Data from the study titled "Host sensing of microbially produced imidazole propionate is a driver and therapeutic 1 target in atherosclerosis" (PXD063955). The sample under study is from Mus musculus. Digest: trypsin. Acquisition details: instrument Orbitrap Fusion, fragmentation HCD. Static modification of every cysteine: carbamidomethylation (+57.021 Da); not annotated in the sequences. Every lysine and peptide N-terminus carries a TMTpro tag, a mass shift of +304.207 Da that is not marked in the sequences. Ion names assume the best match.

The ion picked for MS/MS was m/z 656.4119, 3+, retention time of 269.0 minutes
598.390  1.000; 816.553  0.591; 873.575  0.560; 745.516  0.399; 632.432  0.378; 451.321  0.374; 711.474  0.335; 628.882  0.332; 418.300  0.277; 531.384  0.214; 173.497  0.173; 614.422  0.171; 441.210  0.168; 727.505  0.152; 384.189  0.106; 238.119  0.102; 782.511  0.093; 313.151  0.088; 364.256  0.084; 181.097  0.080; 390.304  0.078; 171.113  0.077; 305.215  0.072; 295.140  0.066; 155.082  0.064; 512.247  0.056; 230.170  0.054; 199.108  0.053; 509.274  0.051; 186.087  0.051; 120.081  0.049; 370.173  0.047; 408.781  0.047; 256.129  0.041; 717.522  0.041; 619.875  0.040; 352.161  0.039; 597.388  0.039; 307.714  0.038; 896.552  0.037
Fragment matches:
* 451.321 = y1 +K
* 598.390 = y2 +F
* 711.474 = y3 +I
* 782.511 = y4 +A
* 896.552 = y5 +N
* 418.300 = b1 +I
* 531.384 = b2 +I
* 632.432 = b3 +T
* 745.516 = b4 +L
* 816.553 = b5 +A
* 873.575 = b6 +G
* 614.422 = b3-18
* 727.505 = b4-18
* 390.304 = a1
* 717.522 = a4
* 155.082 = GP internal
* 171.113 = PT-28 internal
* 181.097 = PT-18 internal
* 186.087 = NA internal
* 199.108 = PT internal
* 238.119 = GPT-18 internal
* 256.129 = GPT internal
* 295.140 = PTN-18 internal
* 313.151 = PTN internal
* 370.173 = GPTN internal
* 384.189 = PTNA internal
* 120.081 = imm(F)
* 305.215 = intact tag
What it could be:
#1 IITLAGPTNAIFK: 99%
Mods: only the fixed ones; Chemical formula: C80[13C]14H157N17[15N]4O23; Calculated mass: 1966.2112 Da; Matched intensity: 83%; Cleavages seen: 11 of 12; Protein match: Poly(rC)-binding protein 2 (Pcbp2, Q61990); Location: 58-70; Neutral mass: 1966.214 Da